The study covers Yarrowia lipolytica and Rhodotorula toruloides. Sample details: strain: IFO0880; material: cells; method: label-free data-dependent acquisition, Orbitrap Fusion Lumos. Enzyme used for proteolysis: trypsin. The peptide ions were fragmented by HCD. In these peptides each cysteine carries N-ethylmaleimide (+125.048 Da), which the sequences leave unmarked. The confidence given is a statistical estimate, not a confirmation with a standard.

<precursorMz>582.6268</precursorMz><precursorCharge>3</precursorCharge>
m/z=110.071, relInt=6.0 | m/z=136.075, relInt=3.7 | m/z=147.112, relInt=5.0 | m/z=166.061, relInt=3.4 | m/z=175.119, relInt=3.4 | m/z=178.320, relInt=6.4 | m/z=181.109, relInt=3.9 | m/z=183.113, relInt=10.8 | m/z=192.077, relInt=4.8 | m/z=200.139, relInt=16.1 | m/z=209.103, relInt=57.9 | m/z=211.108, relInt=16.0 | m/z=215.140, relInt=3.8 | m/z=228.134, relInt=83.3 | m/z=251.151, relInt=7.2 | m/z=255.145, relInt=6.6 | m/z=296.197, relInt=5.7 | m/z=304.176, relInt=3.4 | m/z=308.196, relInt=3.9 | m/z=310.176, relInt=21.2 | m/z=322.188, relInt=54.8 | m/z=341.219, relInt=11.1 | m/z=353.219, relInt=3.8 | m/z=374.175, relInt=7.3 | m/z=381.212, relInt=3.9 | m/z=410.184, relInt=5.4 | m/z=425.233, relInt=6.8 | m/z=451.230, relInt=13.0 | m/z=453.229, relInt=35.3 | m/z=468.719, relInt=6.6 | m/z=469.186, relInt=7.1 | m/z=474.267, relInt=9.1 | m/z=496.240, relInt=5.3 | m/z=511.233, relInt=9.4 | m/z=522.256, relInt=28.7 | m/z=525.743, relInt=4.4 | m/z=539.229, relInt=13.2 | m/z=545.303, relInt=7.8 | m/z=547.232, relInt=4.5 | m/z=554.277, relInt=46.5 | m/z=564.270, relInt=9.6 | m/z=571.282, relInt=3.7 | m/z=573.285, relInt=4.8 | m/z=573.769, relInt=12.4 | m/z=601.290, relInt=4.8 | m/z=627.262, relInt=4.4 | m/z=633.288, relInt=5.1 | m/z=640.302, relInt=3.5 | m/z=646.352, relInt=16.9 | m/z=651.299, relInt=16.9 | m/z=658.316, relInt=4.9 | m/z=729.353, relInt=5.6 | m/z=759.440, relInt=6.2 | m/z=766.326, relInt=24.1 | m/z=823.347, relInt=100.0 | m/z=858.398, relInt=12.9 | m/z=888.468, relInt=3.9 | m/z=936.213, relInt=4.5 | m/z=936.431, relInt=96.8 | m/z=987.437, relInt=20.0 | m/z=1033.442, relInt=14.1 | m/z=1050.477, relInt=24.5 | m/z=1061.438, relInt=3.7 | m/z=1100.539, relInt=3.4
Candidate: RGEEVSAEEITAGIER [90%]
Modifications: none
Elemental formula: C71H120N22O29
Monoisotopic mass: 1744.8592 Da
Precursor mass error: -0.3 ppm
Share of listed intensity explained: 11%
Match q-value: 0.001
Stretches of unproven order: R1-V5, G13-E15
Assigned peaks: 175.119 = y1; 474.267 = y4; 545.303 = y5; 571.282 = b5; 601.290 = b11 2+; 640.302 = b6-H2O; 646.352 = y6; 658.316 = b6; 729.353 = b7; 759.440 = y7; 858.398 = b8; 888.468 = y8; 987.437 = b9; 1100.539 = b10